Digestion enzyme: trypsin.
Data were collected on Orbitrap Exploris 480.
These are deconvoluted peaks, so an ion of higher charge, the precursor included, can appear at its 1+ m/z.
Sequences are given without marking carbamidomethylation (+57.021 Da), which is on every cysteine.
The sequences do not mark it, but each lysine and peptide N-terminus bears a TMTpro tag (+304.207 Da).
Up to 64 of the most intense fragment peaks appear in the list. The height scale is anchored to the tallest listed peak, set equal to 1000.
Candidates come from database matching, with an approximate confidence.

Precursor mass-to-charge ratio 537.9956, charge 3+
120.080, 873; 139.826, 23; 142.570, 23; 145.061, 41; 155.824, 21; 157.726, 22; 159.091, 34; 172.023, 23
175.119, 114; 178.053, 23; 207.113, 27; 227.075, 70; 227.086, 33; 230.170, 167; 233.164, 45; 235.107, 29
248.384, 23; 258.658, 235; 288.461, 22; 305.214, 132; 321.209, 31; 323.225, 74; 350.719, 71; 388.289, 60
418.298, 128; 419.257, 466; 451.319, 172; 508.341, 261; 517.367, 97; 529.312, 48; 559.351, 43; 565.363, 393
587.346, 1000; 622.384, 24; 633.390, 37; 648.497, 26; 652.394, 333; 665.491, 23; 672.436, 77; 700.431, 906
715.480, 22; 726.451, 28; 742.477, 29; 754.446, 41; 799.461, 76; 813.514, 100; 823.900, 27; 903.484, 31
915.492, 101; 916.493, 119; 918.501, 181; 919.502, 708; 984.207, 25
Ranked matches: {"NPALLFSGGK": "99%"}
Mods: only the fixed ones | Elemental formula: C62[13C]14H124N14[15N]4O19 | Precursor mass error: +0.5 ppm | Explained intensity: 64% | Bonds covered: 8 of 9 | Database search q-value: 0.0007 | Measured neutral mass: 1610.965 Da
Labelled peaks:
451.319: y1
508.341: y2
565.363: y3
652.394: y4
799.461: y5
419.257: b1
587.346: b3
700.431: b4
813.514: b5
559.351: a3
672.436: a4
145.061: internal-SG
207.113: internal-FS-CO
235.107: internal-FS
120.080: imm F
305.214: tag ion